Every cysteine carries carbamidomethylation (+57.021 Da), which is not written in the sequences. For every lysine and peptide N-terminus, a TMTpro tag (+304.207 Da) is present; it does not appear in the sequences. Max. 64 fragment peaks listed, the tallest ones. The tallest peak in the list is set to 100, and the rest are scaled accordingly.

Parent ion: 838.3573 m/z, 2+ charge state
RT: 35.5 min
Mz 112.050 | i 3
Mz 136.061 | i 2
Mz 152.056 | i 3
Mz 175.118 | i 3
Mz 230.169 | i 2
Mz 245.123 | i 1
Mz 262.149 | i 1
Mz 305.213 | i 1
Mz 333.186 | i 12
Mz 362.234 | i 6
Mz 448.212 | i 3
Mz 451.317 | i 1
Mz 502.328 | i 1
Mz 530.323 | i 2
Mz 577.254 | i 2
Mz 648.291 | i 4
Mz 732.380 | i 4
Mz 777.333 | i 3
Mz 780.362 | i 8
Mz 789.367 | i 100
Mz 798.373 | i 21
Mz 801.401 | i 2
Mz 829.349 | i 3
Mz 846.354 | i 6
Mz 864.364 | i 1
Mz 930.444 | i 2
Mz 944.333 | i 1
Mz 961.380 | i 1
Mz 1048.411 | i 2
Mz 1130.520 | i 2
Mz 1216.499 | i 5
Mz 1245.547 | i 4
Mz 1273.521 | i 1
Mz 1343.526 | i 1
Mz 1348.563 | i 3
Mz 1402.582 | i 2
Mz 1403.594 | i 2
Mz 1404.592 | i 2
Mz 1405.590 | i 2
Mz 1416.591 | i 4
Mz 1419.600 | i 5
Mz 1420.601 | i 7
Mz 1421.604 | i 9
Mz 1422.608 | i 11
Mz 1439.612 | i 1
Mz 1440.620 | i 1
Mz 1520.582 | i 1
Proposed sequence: GPASDS[Phospho]EAEDASR [secure]
PTMs: phosphorylation on S6
Calculated monoisotopic mass: 1674.7059 Da
Error: -3.5 ppm
Observed mass: 1674.700 Da
Residues whose order the peaks leave open: P2-A3, S4-D5
Peaks accounted for:
  789.367 parent-H3PO4^2+
  333.186 y3
  362.234 b1
  846.354 y8-H3PO4
  1216.499 y12-H3PO4
  732.380 b5
  648.291 y6
  1245.547 b10-H3PO4
  448.212 y4
  175.118 y1
  777.333 y7
  829.349 parent-H2O^2+
  530.323 b3
  930.444 b7-H3PO4
  801.401 b6-H3PO4
  1048.411 y10-H3PO4
  577.254 y5
  1130.520 b9-H3PO4
  944.333 y8
  305.213 tag ion
  502.328 a3
  961.380 y9-H3PO4
  1343.526 b10
  245.123 y2-NH3
  262.149 y2

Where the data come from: Recorded for this sample: fraction: 1. Enzyme used for proteolysis: trypsin. Method used for fragmentation: HCD.